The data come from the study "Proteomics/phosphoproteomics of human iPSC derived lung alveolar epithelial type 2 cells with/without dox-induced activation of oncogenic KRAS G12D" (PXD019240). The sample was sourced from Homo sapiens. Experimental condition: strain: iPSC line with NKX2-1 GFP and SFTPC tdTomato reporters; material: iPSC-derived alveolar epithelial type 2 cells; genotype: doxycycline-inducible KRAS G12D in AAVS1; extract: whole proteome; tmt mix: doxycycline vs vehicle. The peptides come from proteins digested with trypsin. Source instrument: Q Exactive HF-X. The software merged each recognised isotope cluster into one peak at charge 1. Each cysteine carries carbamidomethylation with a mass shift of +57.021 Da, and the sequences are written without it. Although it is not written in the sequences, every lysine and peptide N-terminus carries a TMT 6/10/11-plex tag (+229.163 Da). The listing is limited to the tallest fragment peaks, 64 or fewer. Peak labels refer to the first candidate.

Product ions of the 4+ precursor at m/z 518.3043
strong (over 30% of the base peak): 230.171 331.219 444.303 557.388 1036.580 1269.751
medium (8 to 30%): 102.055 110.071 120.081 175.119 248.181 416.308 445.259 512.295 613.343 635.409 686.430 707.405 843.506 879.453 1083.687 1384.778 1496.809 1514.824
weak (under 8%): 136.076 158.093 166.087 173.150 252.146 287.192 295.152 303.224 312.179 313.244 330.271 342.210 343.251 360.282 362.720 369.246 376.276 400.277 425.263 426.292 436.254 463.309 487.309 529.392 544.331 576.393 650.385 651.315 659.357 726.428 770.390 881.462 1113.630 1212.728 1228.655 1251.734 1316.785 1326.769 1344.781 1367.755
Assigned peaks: y1 at 175.12, y2 at 312.18, y3 at 425.26, y4 at 512.30, y5 at 613.34, y6 at 726.43, y7 at 1083.69, y8 at 1212.73, y9 at 1269.75, y10 at 1384.78, b1 at 331.22, b2 at 444.30, b3 at 557.39, b4 at 686.43, b8 at 1344.78, y1-NH3 at 158.09, y2-NH3 at 295.15, y9-H2O at 1251.73, y10-NH3 at 1367.76, b2-H2O at 426.29, b8-H2O at 1326.77, a1 at 303.22, a2 at 416.31, a3 at 529.39, a8 at 1316.79, int EK at 487.31, int GEK at 544.33, int N(+0.98)GEK at 659.36, imm(E) at 102.06, imm(H) at 110.07, tag ion at 230.17
Interpretation: TLIEN(+0.98)GEKITSLHR
Confidence in the match: 98%
Formula: C85[13C]8H158N22[15N]2O28
Calculated monoisotopic mass: 2069.1886 Da
Precursor mass error: -0.3 ppm
Backbone bonds with an ion: 13 of 13
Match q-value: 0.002
Protein match: Nuclear pore glycoprotein p62 (NUP62, P37198)
Taxon: Homo sapiens